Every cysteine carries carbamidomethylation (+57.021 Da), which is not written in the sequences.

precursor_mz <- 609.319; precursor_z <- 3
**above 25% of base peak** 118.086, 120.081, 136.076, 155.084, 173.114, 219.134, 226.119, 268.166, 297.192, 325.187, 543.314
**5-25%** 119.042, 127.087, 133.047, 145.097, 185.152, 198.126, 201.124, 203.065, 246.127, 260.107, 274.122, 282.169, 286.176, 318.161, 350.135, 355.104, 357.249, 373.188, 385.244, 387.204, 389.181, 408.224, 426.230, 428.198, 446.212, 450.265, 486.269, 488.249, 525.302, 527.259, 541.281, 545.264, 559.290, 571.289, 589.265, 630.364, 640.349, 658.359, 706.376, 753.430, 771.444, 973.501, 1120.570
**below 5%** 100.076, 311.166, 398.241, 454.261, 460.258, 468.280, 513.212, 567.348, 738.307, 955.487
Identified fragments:
118.09  y1
219.13  y2
543.31  y6
706.38  y7
286.18  b3
385.24  b4
658.36  b6
771.44  b7
973.50  b9
1120.57  b10
100.08  y1-H2O
201.12  y2-H2O
525.30  y6-H2O
155.08  b2-H2O
268.17  b3-H2O
527.26  b5-H2O
640.35  b6-H2O
753.43  b7-H2O
955.49  b9-H2O
145.10  a2
357.25  a4
630.36  a6
203.07  int(SD)
226.12  int(PGA)
246.13  int(CL-CO)
260.11  int(VC)
274.12  int(CL)
325.19  int(PGAV)
350.14  int(SDF)
373.19  int(LVC)
387.20  int(CLI)
389.18  int(YPGA)
120.08  immonium F
136.08  immonium Y
Best hit: ATLVCLISDFYPGAVTV
Est. probability: 99%
Modified residues: only the fixed ones | Molecular formula: C84H132N18O25S | Calculated mass: 1824.9332 Da | Explained intensity: 74%

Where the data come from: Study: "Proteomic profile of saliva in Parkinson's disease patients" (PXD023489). Sample: Homo sapiens. The study asks whether the salivary proteome differs between Parkinson's disease patients and age- and sex-matched healthy controls, as a potential source of biomarkers. Saliva from 24 patients and 15 controls was analysed by label-free LC-MS/MS, and upstream regulators were predicted. Sample conditions: material: saliva. The protease used was trypsin. MS used: Q Exactive.